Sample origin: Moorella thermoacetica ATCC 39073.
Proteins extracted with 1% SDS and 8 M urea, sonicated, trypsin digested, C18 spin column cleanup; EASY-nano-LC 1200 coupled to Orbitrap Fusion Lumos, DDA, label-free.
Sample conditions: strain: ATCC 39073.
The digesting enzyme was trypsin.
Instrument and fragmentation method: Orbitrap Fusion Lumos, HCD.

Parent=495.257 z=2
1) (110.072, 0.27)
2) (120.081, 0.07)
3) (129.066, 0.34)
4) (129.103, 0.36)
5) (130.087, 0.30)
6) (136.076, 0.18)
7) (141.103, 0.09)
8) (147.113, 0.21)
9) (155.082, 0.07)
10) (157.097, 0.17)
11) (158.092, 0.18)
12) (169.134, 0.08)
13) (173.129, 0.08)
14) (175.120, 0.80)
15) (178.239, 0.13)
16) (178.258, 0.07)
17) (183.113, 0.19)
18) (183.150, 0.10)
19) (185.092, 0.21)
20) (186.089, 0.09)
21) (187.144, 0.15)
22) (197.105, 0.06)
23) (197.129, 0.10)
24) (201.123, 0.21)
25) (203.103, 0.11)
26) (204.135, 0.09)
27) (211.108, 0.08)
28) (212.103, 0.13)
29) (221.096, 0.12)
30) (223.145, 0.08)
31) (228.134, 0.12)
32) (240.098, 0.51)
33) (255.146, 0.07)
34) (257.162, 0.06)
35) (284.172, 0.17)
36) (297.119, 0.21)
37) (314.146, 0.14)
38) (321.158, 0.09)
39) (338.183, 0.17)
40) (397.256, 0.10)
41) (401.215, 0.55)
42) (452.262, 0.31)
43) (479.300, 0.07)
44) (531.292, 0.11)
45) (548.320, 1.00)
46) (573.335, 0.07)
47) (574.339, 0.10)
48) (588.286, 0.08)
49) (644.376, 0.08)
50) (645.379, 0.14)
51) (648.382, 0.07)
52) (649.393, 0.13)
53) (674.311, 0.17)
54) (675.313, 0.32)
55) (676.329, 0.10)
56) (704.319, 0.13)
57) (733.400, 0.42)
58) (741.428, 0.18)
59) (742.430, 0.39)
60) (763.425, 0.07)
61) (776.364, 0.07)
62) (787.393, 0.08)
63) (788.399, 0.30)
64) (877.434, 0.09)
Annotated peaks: y1-NH3 (158.092), y1 (175.120), b2-CH4SO (185.092), a2 (221.096), y4-NH3²⁺ (228.134), y2-NH3 (255.146), y5 (573.335), y6 (644.376), y7 (741.428)
Peptide call: M[+15.9949]TPATLSPR [90%]
Modifications: oxidation on M1
Elemental formula: C41H72N12O14S
Monoisotopic mass: 988.5012 Da
Bond coverage: 4 of 8
Measured neutral mass: 988.499 Da
Residues whose order the peaks leave open: M1-T2, T5-P8